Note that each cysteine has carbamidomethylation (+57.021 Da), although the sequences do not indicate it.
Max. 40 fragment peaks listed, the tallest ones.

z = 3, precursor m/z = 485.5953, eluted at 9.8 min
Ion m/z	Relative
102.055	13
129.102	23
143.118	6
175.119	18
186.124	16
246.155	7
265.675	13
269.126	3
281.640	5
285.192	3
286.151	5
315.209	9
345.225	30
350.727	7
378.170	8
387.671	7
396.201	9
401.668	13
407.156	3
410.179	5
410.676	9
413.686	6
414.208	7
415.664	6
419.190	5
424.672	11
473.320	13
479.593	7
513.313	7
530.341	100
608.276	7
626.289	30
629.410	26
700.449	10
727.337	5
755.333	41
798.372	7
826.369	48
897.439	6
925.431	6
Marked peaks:
530.341,y5
826.369,b7
755.333,b6
626.289,b5
345.225,y3
629.410,y6
175.119,y1
186.124,int. GK
102.055,a1
265.675,y5++
473.320,y4
700.449,y7
396.201,b3-H2O
315.209,y6++
378.170,b6++
414.208,b3
608.276,b5-H2O
246.155,y2
513.313,y5-NH3
350.727,y7++
798.372,a7
479.593,p-H2O+++
925.431,b8
413.686,b7++
897.439,a8
727.337,a6
286.151,b2
269.126,b2-NH3
285.192,int. VGK
Plausible peptides:
  ERQPDEAVGKVAR 99%
Mods: none
Theoretical neutral mass: 1453.7637 Da
Explained intensity: 83%

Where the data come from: The specimen is from Homo sapiens. Sample details: material: ejaculated spermatozoa. Digestion of the proteins employed trypsin. The spectra were recorded with HCD fragmentation.